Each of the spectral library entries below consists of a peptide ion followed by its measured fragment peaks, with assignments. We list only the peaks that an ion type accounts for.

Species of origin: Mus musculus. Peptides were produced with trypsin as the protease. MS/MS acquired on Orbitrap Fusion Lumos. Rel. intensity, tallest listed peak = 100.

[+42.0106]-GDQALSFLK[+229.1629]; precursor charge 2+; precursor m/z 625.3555
mz:120.0811 ab:9 ann:imm. F; mz:200.1033 ab:4 ann:internal-QA; mz:201.1238 ab:3 ann:internal-LS; mz:207.1132 ab:4 ann:internal-SF-28; mz:215.0666 ab:68 ann:b2; mz:230.1707 ab:47 ann:cleaved tag; mz:235.1081 ab:3 ann:internal-SF; mz:244.0933 ab:56 ann:internal-DQ; mz:315.1305 ab:6 ann:a3; mz:325.1150 ab:13 ann:b3-18
mz:326.0991 ab:4 ann:b3-17; mz:343.1255 ab:100 ann:b3; mz:376.2766 ab:85 ann:y1; mz:396.1520 ab:5 ann:b4-18; mz:397.1358 ab:5 ann:b4-17; mz:414.1627 ab:59 ann:b4; mz:489.3608 ab:58 ann:y2; mz:636.4293 ab:33 ann:y3; mz:705.4501 ab:3 ann:y4-18; mz:723.4615 ab:63 ann:y4
mz:818.5356 ab:3 ann:y5-18; mz:836.5453 ab:21 ann:y5; mz:907.5824 ab:7 ann:y6
How sure: 0.99

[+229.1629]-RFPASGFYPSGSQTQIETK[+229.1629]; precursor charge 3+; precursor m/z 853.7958
mz:120.0810 ab:44 ann:imm. F; mz:136.0760 ab:72 ann:imm. Y; mz:185.0923 ab:18 ann:internal-PS; mz:230.1136 ab:24 ann:internal-QT; mz:230.1705 ab:97 ann:cleaved tag; mz:376.2762 ab:45 ann:y1; mz:386.2718 ab:28 ann:b1; mz:423.2462 ab:15 ann:b6^2; mz:477.3237 ab:90 ann:y2; mz:496.7806 ab:32 ann:b7^2
mz:516.3138 ab:18 ann:b2-17; mz:578.3122 ab:13 ann:b8^2; mz:606.3663 ab:84 ann:y3; mz:623.2816 ab:12 ann:internal-PASGFY; mz:684.4059 ab:12 ann:b4-17; mz:719.4510 ab:66 ann:y4; mz:828.4579 ab:27 ann:b6-17; mz:829.4982 ab:13 ann:y5-18; mz:830.4832 ab:30 ann:y5-17; mz:845.4844 ab:27 ann:b6
mz:847.5108 ab:24 ann:y5; mz:948.5529 ab:30 ann:y6; mz:964.5568 ab:80 ann:a7; mz:975.5231 ab:21 ann:b7-17; mz:992.5514 ab:61 ann:b7; mz:1127.6201 ab:100 ann:a8; mz:1138.5929 ab:12 ann:b8-17; mz:1155.6152 ab:37 ann:b8
How sure: 0.99

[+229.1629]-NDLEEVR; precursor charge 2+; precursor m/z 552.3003
mz:158.0926 ab:22 ann:y1-17; mz:175.1192 ab:100 ann:y1; mz:229.1190 ab:5 ann:internal-DL; mz:230.1705 ab:23 ann:cleaved tag; mz:257.1610 ab:17 ann:y2-17; mz:274.1879 ab:67 ann:y2; mz:344.2137 ab:6 ann:b1; mz:403.2294 ab:10 ann:y3; mz:459.2405 ab:59 ann:b2; mz:543.7865 ab:7 ann:p-17^2
mz:572.3248 ab:27 ann:b3; mz:645.3581 ab:31 ann:y5; mz:673.3730 ab:11 ann:a4; mz:701.3676 ab:59 ann:b4; mz:760.3829 ab:9 ann:y6; mz:802.4158 ab:19 ann:a5; mz:830.4095 ab:53 ann:b5
How sure: 0.99

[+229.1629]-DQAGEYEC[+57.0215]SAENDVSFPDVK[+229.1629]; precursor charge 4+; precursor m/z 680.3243
mz:120.0809 ab:62 ann:imm. F; mz:133.0432 ab:21 ann:imm. C(cam); mz:136.0759 ab:65 ann:imm. Y; mz:159.0764 ab:14 ann:internal-SA; mz:213.0871 ab:25 ann:internal-PD; mz:230.1701 ab:25 ann:cleaved tag; mz:257.1245 ab:12 ann:internal-QAG; mz:293.1133 ab:17 ann:internal-EY; mz:344.2159 ab:41 ann:y4^2; mz:376.2760 ab:60 ann:y1
mz:473.2567 ab:26 ann:b2; mz:475.3445 ab:85 ann:y2; mz:544.2944 ab:25 ann:b3; mz:590.3715 ab:47 ann:y3; mz:601.3149 ab:16 ann:b4; mz:687.4240 ab:85 ann:y4; mz:702.3608 ab:28 ann:a5; mz:730.3571 ab:100 ann:b5; mz:865.4232 ab:18 ann:a6; mz:893.4224 ab:44 ann:b6
mz:1022.4606 ab:43 ann:b7
How sure: 0.99